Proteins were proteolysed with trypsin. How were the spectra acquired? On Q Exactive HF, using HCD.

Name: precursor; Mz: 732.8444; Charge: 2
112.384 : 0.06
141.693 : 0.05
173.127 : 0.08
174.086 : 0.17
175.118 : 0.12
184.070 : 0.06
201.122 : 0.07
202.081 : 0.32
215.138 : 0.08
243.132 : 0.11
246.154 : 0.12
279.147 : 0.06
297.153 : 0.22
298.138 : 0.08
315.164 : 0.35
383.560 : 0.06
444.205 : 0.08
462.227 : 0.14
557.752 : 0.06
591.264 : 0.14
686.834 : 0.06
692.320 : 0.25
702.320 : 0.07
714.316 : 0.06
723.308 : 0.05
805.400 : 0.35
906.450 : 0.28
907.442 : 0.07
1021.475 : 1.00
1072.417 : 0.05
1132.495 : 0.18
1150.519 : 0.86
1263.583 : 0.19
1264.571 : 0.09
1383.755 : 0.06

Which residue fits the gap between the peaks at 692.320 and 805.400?
Taking the difference yields 113.080, in agreement with leucine or isoleucine (L/I), residue mass 113.084.

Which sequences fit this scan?
1. NSLEN(deam)TLTESEAR	almost certain

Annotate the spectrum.
173.127: internal-SL-CO; 174.086: a2; 175.118: y1; 184.070: b2-H2O; 201.122: internal-SL; 202.081: b2; 215.138: internal-TL; 243.132: internal-LE; 246.154: y2; 297.153: b3-H2O; 298.138: b3-NH3; 315.164: b3; 444.205: b4; 462.227: y4; 591.264: y5; 692.320: y6; 805.400: y7; 906.450: y8; 1021.475: y9; 1132.495: y10-H2O; 1150.519: y10; 1263.583: y11

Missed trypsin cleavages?
No, none.